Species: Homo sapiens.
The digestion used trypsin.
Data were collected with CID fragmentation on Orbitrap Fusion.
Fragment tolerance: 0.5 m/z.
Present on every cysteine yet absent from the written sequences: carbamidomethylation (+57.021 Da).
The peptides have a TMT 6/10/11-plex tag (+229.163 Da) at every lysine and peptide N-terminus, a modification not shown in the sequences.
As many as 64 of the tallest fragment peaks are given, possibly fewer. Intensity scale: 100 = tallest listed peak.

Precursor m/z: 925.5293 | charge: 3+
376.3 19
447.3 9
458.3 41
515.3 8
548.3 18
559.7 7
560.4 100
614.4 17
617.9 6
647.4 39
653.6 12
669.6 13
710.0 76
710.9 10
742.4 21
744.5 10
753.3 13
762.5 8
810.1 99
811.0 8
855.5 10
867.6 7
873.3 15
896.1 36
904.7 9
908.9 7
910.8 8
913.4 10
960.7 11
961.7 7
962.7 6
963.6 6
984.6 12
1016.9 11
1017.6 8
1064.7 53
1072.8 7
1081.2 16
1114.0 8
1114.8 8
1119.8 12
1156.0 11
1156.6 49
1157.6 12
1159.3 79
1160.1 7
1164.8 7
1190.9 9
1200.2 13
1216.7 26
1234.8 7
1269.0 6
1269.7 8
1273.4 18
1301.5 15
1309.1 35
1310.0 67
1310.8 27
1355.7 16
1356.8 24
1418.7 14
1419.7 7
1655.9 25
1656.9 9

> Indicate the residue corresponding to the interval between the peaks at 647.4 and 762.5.
Observed difference: 115.1. Matching residue: aspartate (D). Residue mass: 115.0.

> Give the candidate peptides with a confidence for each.
- LDGVQLEGDLSLADKDVTAK (confident)

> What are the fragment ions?
y1 = 376.3, y2 = 447.3, y3 = 548.3, y4 = 647.4, y5 = 762.5, y6 = 1119.8, y6++ = 560.4, y7 = 1234.8, y7++ = 617.9, y8++ = 653.6, y9 = 1418.7, y9++ = 710.0, y10++ = 753.3, y11++ = 810.1, y12++ = 867.6, y13++ = 896.1, y14++ = 960.7, y16++ = 1081.2, y18++ = 1159.3, b2 = 458.3, b3 = 515.3, b4 = 614.4, b5 = 742.4, b6 = 855.5, b7 = 984.6, b9 = 1156.6, b10 = 1269.7, b11 = 1356.8, b14 = 1655.9, b16++ = 1064.7, b17++ = 1114.0, b18++ = 1164.8, b19++ = 1200.2, y10-H2O++ or y5-H2O = 744.5, y19++ or y7-H2O = 1216.7, b9 iso1 = 1157.6, y9 iso1 = 1419.7, b14 iso1 = 1656.9

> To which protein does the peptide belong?
Protein AHNAK2 (AHNAK2, Q8IVF2), residues 4110 to 4129.